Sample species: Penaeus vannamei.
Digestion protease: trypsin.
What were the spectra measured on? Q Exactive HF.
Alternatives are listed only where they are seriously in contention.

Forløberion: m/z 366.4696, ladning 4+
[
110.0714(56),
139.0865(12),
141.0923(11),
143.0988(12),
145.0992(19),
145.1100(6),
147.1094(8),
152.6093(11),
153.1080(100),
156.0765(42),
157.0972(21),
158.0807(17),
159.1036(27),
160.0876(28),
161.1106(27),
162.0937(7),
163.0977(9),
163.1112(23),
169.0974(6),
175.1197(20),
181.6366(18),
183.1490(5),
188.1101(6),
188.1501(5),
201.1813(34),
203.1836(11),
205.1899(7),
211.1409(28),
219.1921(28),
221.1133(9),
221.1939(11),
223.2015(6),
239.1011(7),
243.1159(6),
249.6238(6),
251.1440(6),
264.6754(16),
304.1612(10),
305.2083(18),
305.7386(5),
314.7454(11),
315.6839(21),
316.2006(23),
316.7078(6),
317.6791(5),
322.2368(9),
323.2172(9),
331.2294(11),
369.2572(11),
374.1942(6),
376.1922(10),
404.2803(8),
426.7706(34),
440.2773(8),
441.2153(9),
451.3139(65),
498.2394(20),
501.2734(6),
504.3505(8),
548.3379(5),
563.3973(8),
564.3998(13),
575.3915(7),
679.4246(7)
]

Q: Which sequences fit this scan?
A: [iTRAQ8plex]-K[iTRAQ8plex]DLGHER
ID confidence: confident, 99%
Runners-up: none

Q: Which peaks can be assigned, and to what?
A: 175.1197 (y1), 304.1612 (y2), 441.2153 (y3), 221.1133 (y3(2+)), 498.2394 (y4), 249.6238 (y4(2+)), 369.2572 (b1(2+)), 426.7706 (b2(2+)), 110.0714 (imm(H))

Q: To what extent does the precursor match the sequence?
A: We calculate m/z 366.4701, so the error is -1.4 ppm.

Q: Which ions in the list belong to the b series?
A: b1 and b2.

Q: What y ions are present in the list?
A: y1, y2, y3 and y4.

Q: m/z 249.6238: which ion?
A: The ion y4(2+) gives the peak at m/z 249.6238; it corresponds to the last 4 residues (GHER), charge 2+.